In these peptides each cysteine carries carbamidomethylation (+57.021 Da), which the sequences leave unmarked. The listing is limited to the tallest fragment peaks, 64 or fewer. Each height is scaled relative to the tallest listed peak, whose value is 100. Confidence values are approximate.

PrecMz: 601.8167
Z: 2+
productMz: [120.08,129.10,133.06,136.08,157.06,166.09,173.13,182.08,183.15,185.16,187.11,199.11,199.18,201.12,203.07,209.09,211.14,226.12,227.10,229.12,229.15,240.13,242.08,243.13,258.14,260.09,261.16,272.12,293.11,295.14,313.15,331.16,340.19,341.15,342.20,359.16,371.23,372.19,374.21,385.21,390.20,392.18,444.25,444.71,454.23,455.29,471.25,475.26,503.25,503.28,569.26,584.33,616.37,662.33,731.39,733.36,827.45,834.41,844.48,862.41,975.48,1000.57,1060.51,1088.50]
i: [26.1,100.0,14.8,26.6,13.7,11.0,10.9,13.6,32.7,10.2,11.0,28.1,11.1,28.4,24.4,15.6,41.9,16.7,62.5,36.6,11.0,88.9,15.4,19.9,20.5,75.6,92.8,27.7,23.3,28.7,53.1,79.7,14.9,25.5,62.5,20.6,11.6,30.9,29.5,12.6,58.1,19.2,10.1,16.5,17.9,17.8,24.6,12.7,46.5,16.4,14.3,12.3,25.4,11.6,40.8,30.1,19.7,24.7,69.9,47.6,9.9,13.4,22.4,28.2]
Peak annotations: 133.06: y(1) +N, 261.16: y(2) +K, 390.20: y(3) +E, 503.28: y(4) +I, 616.37: y(5) +L, 731.39: y(6) +D, 844.48: y(7) +L, 1000.57: y(9) +GV, 203.07: b(2) +SD, 260.09: b(3) +G, 359.16: b(4) +V, 372.19: y(3)-18, 827.45: y(7)-17, 242.08: b(3)-18, 341.15: b(4)-18, 454.23: b(5)-18, 569.26: b(6)-18, 331.16: a(4), 272.12: internal DGV, 342.20: internal LDL, 371.23: internal IEK, 385.21: internal DGVL, 455.29: internal LDLI, 471.25: internal DLIE
Sequence: SDGVLDLIEKN (near certain, 99%)
Modifications: none; Calculated mass: 1201.6190 Da; Intensity explained: 43%; Cleavages seen: 9 of 10; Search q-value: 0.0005; Specificity: one end was not made by the enzyme

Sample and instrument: In terms of species, the sample is from Caenorhabditis elegans. Experimental condition: strain: syp-4::ha(ie29); gfp::cosa-1(meIs8); genotype: HA-tagged SYP-4, GFP-tagged COSA-1; material: meiotic nuclei from germline; time: young adult (48 hours after L1); medium: peptone-enriched nematode growth medium with E. coli OP50; treatment: bait: anti-HA antibody (SYP-4::HA); extract: anti-HA immunoprecipitation, in-gel digestion. Peptides were generated by digestion with chymotrypsin.